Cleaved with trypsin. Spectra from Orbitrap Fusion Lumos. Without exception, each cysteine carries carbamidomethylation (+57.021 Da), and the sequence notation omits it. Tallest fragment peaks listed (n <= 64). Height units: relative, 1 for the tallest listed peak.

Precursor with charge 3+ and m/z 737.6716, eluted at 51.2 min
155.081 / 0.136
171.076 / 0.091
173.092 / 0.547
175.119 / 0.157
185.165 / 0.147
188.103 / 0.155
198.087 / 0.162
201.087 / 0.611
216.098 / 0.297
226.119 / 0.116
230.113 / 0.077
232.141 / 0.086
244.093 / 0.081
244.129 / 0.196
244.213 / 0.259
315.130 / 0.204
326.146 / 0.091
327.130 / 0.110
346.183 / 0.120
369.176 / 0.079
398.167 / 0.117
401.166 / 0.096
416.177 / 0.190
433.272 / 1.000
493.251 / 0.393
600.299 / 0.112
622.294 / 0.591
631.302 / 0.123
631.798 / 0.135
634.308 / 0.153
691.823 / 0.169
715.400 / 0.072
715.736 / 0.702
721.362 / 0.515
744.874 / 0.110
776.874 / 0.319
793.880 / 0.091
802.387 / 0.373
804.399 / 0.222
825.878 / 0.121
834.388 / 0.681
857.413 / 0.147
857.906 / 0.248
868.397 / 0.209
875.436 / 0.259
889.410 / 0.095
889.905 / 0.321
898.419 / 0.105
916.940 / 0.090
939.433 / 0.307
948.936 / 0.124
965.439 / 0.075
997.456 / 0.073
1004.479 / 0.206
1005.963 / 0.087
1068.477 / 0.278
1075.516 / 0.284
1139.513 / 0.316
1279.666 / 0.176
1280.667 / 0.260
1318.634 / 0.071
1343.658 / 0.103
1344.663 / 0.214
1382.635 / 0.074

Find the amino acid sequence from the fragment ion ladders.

The precursor appears at m/z 737.6716 with charge 3+; its neutral mass is 2209.993 Da.

y ladder from the C-terminus, baseline water + proton = 19.018:
y1 175.119: +156.101 = R
y2 232.141: +57.022 = G
y3 346.183: +114.042 = N
y4 493.251: +147.068 = F
y5 622.294: +129.043 = E
y6 721.362: +99.068 = V
y7 868.397: +147.035 = M(+15.99)
y8 939.433: +71.036 = A
y9 1068.477: +129.044 = E
y10 1139.513: +71.036 = A
y12 1382.635: +243.122 = maybe D + K, or R + S; order not shown
From the end of the y ladder to the whole peptide (MH+): 828.37 = a gap (residues unknown)

From a start of one proton (1.007), the b ions read from the N-terminal end:
b2 201.087: +200.080 = maybe A + E; order not shown
b3 315.130: +114.043 = N
b4 416.177: +101.047 = T

Between the cleavages of b 416.177 and y 1382.635, by the precursor mass: 413.20 = a gap (residues unknown)

The steps fix [gap 200.080]NT[gap 413.20][gap 243.122]AEAM(+15.99)VEFNGR, where a mass stands for residues that they leave open.

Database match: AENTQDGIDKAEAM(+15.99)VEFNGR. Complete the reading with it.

The gap of 200.080 is AE, calculated 200.080.
The gap of 413.20 is QDGI, calculated 413.191.
The gap of 243.122 is DK, calculated 243.122.
Calculated mass 2209.991 Da; observed 2209.993 Da.

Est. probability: 0.99
Labelled peaks: a2 = 173.092 | y1 = 175.119 | internal NT-CO = 188.103 | internal NT-H2O = 198.087 | b2 = 201.087 | internal NT = 216.098 | internal TQ = 230.113 | y2 = 232.141 | internal EN = 244.093 | internal DK = 244.129 | b3 = 315.130 | y3 = 346.183 | b4-H2O = 398.167 | internal DGID = 401.166 | b4 = 416.177 | y4 = 493.251 | y5 = 622.294 | y11++ = 634.308 | y12++ = 691.823 | y6 = 721.362 | y14-CH4SO++ = 744.874 | y14++ = 776.874 | y15-CH4SO++ = 802.387 | y7-CH4SO = 804.399 | y15-NH3++ = 825.878 | y15++ = 834.388 | y7 = 868.397 | y8-CH4SO = 875.436 | y16-H2O++ = 889.410 | y16-NH3++ = 889.905 | y16++ = 898.419 | y17-CH4SO++ = 916.940 | y8 = 939.433 | y17++ = 948.936 | y18-NH3++ = 997.456 | y9-CH4SO = 1004.479 | y18++ = 1005.963 | y9 = 1068.477 | y10-CH4SO = 1075.516 | y10 = 1139.513 | y12-CH4SO = 1318.634 | y12 = 1382.635